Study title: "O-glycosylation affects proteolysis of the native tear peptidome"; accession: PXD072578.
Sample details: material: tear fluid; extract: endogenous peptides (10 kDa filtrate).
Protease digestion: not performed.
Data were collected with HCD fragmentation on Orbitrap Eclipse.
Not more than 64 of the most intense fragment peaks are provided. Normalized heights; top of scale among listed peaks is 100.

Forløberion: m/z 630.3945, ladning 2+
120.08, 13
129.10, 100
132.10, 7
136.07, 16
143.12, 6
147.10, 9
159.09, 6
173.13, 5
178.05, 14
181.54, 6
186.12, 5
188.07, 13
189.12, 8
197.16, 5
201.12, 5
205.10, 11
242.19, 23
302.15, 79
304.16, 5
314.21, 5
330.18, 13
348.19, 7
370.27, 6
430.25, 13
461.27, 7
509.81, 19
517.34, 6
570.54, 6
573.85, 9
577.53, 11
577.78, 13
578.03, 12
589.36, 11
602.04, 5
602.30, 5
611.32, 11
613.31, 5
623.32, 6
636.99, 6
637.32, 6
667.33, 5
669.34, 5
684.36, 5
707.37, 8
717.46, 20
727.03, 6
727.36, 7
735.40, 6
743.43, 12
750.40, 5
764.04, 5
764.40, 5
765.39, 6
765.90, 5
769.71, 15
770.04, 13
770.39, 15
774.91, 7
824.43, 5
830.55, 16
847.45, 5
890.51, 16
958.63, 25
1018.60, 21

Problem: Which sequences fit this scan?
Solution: LKKFSLLKPW (confidence 0.99)

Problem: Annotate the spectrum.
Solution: immonium F (120.08) | immonium W (159.09) | y1 (205.10) | b2 (242.19) | y2 (302.15) | int(SLL) (314.21) | int(FSL-H2O) (330.18) | int(FSL) (348.19) | b3 (370.27) | y3 (430.25) | int(FSLL) (461.27) | y8(2+) (509.81) | b4 (517.34) | y9(2+) (573.85) | b6 (717.46) | y6 (743.43) | b7 (830.55) | y7 (890.51) | b8 (958.63) | y8 (1018.60)

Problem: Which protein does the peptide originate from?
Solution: Extracellular glycoprotein lacritin (LACRT, Q9GZZ8), residues 128 to 137.

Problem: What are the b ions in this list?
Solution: b2, b3, b4, b6, b7 and b8.

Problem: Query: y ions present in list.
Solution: y1, y2, y3, y6, y7, y8 and y9.

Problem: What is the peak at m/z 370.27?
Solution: m/z 370.27 is identified as b3, representing the first 3 residues (LKK), charge 1+.